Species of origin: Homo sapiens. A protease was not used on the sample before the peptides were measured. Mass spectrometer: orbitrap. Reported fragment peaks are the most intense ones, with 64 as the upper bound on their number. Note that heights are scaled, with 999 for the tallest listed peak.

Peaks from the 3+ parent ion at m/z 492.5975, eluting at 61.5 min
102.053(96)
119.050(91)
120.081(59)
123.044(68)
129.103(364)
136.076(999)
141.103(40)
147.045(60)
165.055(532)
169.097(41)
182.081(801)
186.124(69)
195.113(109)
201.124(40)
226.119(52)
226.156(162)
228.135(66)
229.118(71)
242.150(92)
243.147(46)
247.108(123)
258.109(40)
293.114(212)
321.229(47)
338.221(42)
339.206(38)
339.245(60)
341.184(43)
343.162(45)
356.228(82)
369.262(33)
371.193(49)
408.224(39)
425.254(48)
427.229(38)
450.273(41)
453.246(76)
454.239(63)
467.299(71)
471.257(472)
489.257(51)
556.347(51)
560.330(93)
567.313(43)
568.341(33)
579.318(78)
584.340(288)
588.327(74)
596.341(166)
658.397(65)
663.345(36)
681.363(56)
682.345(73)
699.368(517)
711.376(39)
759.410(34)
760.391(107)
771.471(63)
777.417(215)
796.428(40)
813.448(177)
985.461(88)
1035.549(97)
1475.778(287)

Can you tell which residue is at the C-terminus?
That is tyrosine (Y).

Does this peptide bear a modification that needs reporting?
No, there is none to report.

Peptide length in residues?
12 residues long.

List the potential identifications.
KNLDIDPKLQEY
Confidence in the match: 0.99

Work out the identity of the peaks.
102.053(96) none
119.050(91) none
120.081(59) none
123.044(68) none
129.103(364) none
136.076(999) immonium Y
141.103(40) none
147.045(60) none
165.055(532) none
169.097(41) none
182.081(801) y1
186.124(69) none
195.113(109) none
201.124(40) int(LD-CO)
226.119(52) b2-NH3
226.156(162) int(PK)
228.135(66) int(NL)
229.118(71) int(LD)
242.150(92) int(LQ)
243.147(46) b2
247.108(123) none
258.109(40) int(QE)
293.114(212) y2-H2O
321.229(47) none
338.221(42) b3-H2O
339.206(38) b3-NH3
339.245(60) none
341.184(43) b6-H2O²⁺
343.162(45) int(NLD)
356.228(82) b3
369.262(33) none
371.193(49) int(LQE)
408.224(39) none
425.254(48) none
427.229(38) none
450.273(41) none
453.246(76) b4-H2O
454.239(63) none
467.299(71) int(PKLQ)
471.257(472) b4
489.257(51) none
556.347(51) a5
560.330(93) none
567.313(43) b5-NH3
568.341(33) none
579.318(78) none
584.340(288) b5
588.327(74) none
596.341(166) int(PKLQE)
658.397(65) none
663.345(36) y5-NH3
681.363(56) b6-H2O
682.345(73) b6-NH3
699.368(517) b6
711.376(39) none
759.410(34) y6-H2O
760.391(107) y6-NH3
771.471(63) none
777.417(215) y6
796.428(40) b7
813.448(177) none
985.461(88) none
1035.549(97) none
1475.778(287) parent

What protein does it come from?
La-related protein 1 (LARP1, Q6PKG0), residues 1003 to 1014.

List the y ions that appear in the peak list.
y1 and y6.